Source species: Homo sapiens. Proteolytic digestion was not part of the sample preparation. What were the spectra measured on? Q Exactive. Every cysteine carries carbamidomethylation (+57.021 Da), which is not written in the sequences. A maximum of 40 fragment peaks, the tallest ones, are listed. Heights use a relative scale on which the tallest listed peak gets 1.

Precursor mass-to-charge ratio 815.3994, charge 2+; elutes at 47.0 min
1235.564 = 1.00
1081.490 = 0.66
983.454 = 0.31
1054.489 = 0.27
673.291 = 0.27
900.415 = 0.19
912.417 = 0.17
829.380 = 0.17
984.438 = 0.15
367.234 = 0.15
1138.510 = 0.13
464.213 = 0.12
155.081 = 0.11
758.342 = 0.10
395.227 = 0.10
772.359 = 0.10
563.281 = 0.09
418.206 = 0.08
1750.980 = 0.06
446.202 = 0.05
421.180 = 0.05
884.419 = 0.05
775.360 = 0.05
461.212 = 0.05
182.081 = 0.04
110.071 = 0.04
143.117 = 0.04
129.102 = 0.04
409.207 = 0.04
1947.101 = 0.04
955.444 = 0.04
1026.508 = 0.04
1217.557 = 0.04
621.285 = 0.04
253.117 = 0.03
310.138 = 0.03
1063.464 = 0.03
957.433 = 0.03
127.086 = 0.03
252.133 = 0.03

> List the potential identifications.
[-17.0265]-QLGLPGPPDVPDHAAY - 99%

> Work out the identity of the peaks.
110.071 imm. H; 127.086 int PG-28; 155.081 int PG; 182.081 y1; 252.133 int PGP; 253.117 y2; 310.138 int PPD; 367.234 a4; 395.227 b4; 409.207 int PPDV; 421.180 int PDHA; 461.212 y4; 464.213 int PGPPD; 563.281 int PGPPDV; 621.285 int PPDVPD; 673.291 y6; 772.359 y7; 984.438 y9; 1081.490 y10; 1138.510 y11; 1217.557 y12-18; 1235.564 y12